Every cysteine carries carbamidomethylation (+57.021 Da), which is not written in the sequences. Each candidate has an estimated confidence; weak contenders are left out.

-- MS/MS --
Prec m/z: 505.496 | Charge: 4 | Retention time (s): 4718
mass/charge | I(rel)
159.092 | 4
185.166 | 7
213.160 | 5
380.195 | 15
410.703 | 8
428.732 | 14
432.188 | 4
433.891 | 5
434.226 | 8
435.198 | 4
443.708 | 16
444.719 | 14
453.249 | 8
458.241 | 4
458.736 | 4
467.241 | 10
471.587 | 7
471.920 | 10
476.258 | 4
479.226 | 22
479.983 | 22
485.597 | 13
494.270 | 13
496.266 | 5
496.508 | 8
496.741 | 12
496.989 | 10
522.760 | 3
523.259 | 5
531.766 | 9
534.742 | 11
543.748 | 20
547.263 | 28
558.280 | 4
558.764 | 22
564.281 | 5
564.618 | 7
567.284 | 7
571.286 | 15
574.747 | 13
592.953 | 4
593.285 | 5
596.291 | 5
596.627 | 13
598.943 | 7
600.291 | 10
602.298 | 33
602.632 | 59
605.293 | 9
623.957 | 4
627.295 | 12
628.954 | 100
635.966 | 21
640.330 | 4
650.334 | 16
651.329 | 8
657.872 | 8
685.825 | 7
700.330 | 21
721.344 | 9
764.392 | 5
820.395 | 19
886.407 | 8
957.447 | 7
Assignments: 571.286 (y5), 700.330 (y6 +E), 886.407 (y7 +W), 443.708 (y7^2), 957.447 (y8 +A), 479.226 (y8^2), 543.748 (y9^2 +E), 600.291 (y10^2 +I), 685.825 (y12^2 +GN), 721.344 (y13^2 +A), 547.263 (y15^3 +PT), 592.953 (y16^3 +H), 635.966 (y17^3 +E), 380.195 (b3 +IEH), 820.395 (b8), 410.703 (b8^2), 467.241 (b9^2 +I), 531.766 (b10^2 +E), 567.284 (b11^2 +A), 435.198 (y7-17^2), 534.742 (y9-18^2), 458.241 (b9-18^2), 458.736 (b9-17^2), 522.760 (b10-18^2), 523.259 (b10-17^2), 558.280 (b11-18^2), 159.092 (imm(W)), 593.285 (y16^3+i)
Peptide candidates:
- IEHPTAGNIEAWEDTHAK (confidence 99%)
Chemical formula: C88H131N25O30
Monoisotopic mass: 2017.9494 Da
Cleavages seen: 11 of 17
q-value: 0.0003
Species: Mus musculus
Precursor neutral mass: 2017.955 Da
Order taken from the database: P4-T5, G7-N8, D14-K18

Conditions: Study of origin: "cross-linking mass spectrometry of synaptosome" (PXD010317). The sample was taken from Mus musculus. Recorded for this sample: run type: fraction series; strain: C57BL/6; material: cerebellum; extract: synaptosome fraction; treatment: DSSO cross-linking; fraction: SCX fraction 19. The peptides result from digestion with trypsin. Peptides were fragmented with CID and the spectra were recorded on LTQ Orbitrap Elite.